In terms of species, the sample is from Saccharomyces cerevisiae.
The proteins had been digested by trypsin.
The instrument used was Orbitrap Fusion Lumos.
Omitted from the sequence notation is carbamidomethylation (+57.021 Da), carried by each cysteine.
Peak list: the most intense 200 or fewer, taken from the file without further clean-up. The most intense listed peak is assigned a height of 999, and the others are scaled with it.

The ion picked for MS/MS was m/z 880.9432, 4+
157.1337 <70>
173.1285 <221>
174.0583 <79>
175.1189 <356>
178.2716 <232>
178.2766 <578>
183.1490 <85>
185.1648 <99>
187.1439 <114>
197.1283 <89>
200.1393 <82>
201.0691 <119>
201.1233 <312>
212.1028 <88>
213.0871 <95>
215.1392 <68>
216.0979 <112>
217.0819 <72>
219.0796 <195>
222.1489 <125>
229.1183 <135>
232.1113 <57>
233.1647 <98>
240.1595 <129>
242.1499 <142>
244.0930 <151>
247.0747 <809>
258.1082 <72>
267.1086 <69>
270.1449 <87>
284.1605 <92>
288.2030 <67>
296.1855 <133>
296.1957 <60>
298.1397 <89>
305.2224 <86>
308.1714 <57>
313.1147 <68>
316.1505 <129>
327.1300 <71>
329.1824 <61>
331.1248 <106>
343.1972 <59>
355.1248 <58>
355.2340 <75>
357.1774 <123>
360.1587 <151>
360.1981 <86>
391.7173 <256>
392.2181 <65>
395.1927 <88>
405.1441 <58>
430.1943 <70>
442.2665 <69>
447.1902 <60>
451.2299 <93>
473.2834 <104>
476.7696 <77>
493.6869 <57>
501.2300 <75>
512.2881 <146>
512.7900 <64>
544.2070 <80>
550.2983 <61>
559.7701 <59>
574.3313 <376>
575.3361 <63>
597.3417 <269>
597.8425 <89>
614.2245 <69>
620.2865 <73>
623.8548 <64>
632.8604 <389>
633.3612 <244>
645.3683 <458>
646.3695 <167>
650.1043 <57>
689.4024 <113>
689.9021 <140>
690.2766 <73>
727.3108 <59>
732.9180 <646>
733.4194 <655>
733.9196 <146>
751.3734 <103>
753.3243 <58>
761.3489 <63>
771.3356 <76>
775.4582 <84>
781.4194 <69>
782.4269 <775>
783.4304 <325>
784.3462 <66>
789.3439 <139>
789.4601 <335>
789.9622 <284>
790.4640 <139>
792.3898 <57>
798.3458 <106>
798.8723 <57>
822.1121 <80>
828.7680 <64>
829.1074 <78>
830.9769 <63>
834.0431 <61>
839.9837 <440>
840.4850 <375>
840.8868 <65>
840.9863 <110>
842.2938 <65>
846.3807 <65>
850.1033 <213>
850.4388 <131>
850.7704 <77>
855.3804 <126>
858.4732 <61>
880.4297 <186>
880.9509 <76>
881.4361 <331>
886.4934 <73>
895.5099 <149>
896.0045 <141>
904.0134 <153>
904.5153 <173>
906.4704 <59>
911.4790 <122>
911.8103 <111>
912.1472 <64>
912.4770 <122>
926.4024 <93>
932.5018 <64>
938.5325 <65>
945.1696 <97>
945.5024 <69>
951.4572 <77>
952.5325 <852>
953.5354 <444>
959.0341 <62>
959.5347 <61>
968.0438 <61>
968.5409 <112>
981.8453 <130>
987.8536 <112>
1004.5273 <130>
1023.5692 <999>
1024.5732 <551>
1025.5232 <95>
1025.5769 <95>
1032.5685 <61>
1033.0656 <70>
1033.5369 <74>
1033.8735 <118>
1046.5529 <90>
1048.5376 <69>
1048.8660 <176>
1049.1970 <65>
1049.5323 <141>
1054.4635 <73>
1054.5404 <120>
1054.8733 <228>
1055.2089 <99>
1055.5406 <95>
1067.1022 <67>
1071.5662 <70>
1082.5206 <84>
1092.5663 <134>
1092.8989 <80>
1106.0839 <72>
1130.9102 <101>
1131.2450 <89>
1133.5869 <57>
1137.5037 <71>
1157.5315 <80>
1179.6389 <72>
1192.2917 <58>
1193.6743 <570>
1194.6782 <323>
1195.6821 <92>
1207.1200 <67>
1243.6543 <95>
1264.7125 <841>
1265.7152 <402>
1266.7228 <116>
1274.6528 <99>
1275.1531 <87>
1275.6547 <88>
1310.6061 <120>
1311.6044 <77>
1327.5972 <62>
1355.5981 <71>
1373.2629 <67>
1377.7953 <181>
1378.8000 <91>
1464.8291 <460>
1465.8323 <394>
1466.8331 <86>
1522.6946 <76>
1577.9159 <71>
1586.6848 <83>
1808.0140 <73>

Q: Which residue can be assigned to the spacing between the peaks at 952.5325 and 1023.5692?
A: The two peaks differ by 71.0367; this matches alanine (A), residue mass 71.0371.

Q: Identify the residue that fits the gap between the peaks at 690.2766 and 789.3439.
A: The match is valine (V): gap 99.0673, residue mass 99.0684.

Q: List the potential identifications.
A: MDISDQVAIHEAM(ox)EQQTISIAK(ac)AGIHATLNAR, 0.90

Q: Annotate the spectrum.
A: internal-IS-CO at 173.1285, y1 at 175.1189, internal-TI-CO at 187.1439, internal-TI-H2O at 197.1283, internal-IS at 201.1233, internal-TI at 215.1392, internal-DQ-CO at 216.0979, a2 at 219.0796, internal-DI at 229.1183, internal-AK(ac) at 242.1499, internal-DQ at 244.0930, b2 at 247.0747, internal-EQ at 258.1082, internal-HE at 267.1086, internal-DIS-H2O at 298.1397, internal-GIH at 308.1714, internal-SDQ-H2O at 313.1147, internal-DIS at 316.1505, internal-TLN at 329.1824, internal-SDQ at 331.1248, internal-QTI at 343.1972, internal-IAK(ac) at 355.2340, b3 at 360.1587, y3 at 360.1981, y7 2+ at 391.7173, y7 2+ 13C at 392.2181, internal-M(ox)EQ at 405.1441, internal-SDQV at 430.1943, internal-SIAK(ac) at 442.2665, b4 at 447.1902, internal-AIHE at 451.2299, y4 at 473.2834, y9 2+ at 476.7696, y10 2+ at 512.2881, y10 2+ 13C at 512.7900, b5-H2O at 544.2070, y5 at 574.3313, y5 13C at 575.3361, y11 2+ at 597.3417, y11 2+ 13C at 597.8425, b11 2+ at 620.2865, y12-H2O 2+ at 623.8548, y12 2+ at 632.8604, y12 2+ 13C at 633.3612, y6 at 645.3683, y6 13C at 646.3695, y13 2+ at 689.4024, y13 2+ 13C at 689.9021, b6 at 690.2766, y14 2+ at 732.9180, y14 2+ 13C at 733.4194, y14 2+ 13C2 at 733.9196, a7 at 761.3489, b7-H2O at 771.3356, y7 at 782.4269, y7 13C at 783.4304, b7 at 789.3439, y15 2+ at 789.4601, y15 2+ 13C at 789.9622, y15 2+ 13C2 at 790.4640, y16-H2O 2+ at 830.9769, y16 2+ at 839.9837, y16 2+ 13C at 840.4850, y16 2+ 13C2 at 840.9863, y23 3+ at 850.1033, y23 3+ 13C at 850.4388, y23 3+ 13C2 at 850.7704, y8 at 895.5099, y17 2+ at 904.0134, y17 2+ 13C at 904.5153, y25 3+ at 911.4790, y25 3+ 13C at 911.8103, y25 3+ 13C2 at 912.1472, y25 3+ 13C3 at 912.4770, y9 at 952.5325, y9 13C at 953.5354, y18-H2O 2+ at 959.0341, y18-H2O 2+ 13C at 959.5347, y18 2+ at 968.0438, y18 2+ 13C at 968.5409, y10 at 1023.5692, y10 13C at 1024.5732, y28 3+ at 1025.5232, y10 13C2 at 1025.5769, y19 2+ at 1032.5685, y19 2+ 13C at 1033.0656, y20 2+ at 1106.0839, y11 at 1193.6743, y11 13C at 1194.6782, y11 13C2 at 1195.6821, y12 at 1264.7125, y12 13C at 1265.7152, y12 13C2 at 1266.7228, y23 2+ at 1274.6528, y23 2+ 13C at 1275.1531, y23 2+ 13C2 at 1275.6547, b12 at 1310.6061, b12 13C at 1311.6044, y13 at 1377.7953, y13 13C at 1378.8000, y14 at 1464.8291, y14 13C at 1465.8323, y14 13C2 at 1466.8331, b14-CH4SO at 1522.6946, y15 at 1577.9159, b14 at 1586.6848

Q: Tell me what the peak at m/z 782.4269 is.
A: Peak at m/z 782.4269, assigned y7: the last 7 residues (HATLNAR), charge 1+.

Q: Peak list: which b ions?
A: b2, b3, b4, b6, b7, b11, b12 and b14.

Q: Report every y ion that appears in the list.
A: y1, y3, y4, y5, y6, y7, y8, y9, y10, y11, y12, y13, y14, y15, y16, y17, y18, y19, y20, y23, y25 and y28.

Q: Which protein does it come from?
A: DNA replication licensing factor MCM6 (MCM6, P53091), residues 644 to 675.